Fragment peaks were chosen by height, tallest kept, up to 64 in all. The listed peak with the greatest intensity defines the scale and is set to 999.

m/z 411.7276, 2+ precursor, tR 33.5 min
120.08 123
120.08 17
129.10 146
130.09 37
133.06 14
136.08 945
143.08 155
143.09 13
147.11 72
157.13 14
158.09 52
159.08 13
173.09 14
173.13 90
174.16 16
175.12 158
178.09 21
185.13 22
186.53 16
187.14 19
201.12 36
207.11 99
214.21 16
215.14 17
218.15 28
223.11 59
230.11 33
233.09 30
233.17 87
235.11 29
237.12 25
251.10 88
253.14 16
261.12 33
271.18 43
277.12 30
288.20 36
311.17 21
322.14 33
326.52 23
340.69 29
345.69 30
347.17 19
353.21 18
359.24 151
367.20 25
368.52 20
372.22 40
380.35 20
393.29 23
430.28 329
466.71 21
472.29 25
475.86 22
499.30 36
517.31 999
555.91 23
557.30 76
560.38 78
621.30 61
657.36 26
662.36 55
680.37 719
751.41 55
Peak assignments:
175.12 y(1) +R
288.20 y(2) +I
359.24 y(3) +A
430.28 y(4) +A
517.31 y(5) +S
680.37 y(6) +Y
340.69 y(6)++
751.41 y(7) +A
143.08 b(2) +AA
158.09 y(1)-NH3
271.18 y(2)-NH3
499.30 y(5)-H2O
662.36 y(6)-H2O
367.20 y(7)-H2O++
157.13 int. AI-CO
159.08 int. SA
185.13 int. AI
207.11 int. AY-CO
223.11 int. YS-CO
230.11 int. SAA
233.09 int. YS-H2O
235.11 int. AY
251.10 int. YS
322.14 int. AYS
136.08 imm Y
Hits:
1. AAYSAAIR - high
Modified residues: none | Chemical formula: C36H59N11O11 | Monoisotopic mass: 821.4396 Da | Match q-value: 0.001 | Order not fixed by the main ion series: none

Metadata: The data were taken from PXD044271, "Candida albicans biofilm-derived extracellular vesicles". Sample source (organism): Candida albicans. Experimental condition: strain: SC5314; material: biofilm-derived extracellular vesicles; medium: RPMI 1640 with HEPES; time: 48 h biofilm growth. Enzymatic digestion was performed using trypsin. MS/MS acquired on Q Exactive HF.